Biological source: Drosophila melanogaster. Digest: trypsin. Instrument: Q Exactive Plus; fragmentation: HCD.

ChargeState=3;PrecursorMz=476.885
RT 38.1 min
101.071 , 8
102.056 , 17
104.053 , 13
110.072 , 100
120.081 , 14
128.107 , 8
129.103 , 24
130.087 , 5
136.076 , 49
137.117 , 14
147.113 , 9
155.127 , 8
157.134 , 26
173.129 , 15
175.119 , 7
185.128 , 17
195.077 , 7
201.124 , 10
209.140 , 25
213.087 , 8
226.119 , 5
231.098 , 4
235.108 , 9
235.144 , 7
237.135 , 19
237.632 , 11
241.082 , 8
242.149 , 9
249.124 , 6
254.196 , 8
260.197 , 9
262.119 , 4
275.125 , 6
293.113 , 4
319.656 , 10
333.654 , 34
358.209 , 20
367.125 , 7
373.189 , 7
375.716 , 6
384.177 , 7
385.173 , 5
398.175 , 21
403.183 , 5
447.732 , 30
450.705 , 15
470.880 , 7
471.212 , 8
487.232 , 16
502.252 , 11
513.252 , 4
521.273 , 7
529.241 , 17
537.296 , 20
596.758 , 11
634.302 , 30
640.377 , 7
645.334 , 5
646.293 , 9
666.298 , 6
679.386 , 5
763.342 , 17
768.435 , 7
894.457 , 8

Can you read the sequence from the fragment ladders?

The precursor ion at m/z 476.885 carries charge 3+, so its neutral mass is 1427.633 Da.

The y ladder begins at 19.018 (water plus a proton) and is read from the C-terminus:
y1 185.128: +166.110 = R(+10.01)
y2 242.149: +57.021 = G
y3 373.189: +131.040 = M
y4 487.232: +114.043 = N
y5 634.302: +147.070 = F
y6 763.342: +129.040 = E
MH+ - last y ion: 665.30 = an unread stretch

The b ions, taken from the N-terminus, build up from a proton (1.007):
b2 237.135: +236.128 = perhaps H + V (order unknown)
b4 529.241: +292.106 = perhaps E + Y (order unknown)
b5 666.298: +137.057 = H

Reading, N- to C-terminus: (236.128 Da)(292.106 Da)HEFNMGR(+10.01) (unresolved stretches are given as masses).

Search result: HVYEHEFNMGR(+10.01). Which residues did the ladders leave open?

HV weighs 236.127, for the gap of 236.128.
YE weighs 292.106, for the gap of 292.106.
Peptide mass: 1427.628 Da (calculated).

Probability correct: 99%
Peaks accounted for: 102.056: imm. E, 104.053: imm. M, 110.072: imm. H, 120.081: imm. F, 136.076: imm. Y, 185.128: y1, 209.140: a2, 237.135: b2, 242.149: y2, 262.119: internal FN, 293.113: internal YE, 333.654: b5^2, 373.189: y3, 398.175: b6^2, 450.705: y7^2, 470.880: p-H2O^3, 471.212: p-NH3^3, 487.232: y4, 529.241: b4, 596.758: y9^2, 634.302: y5, 646.293: y10^2, 666.298: b5, 763.342: y6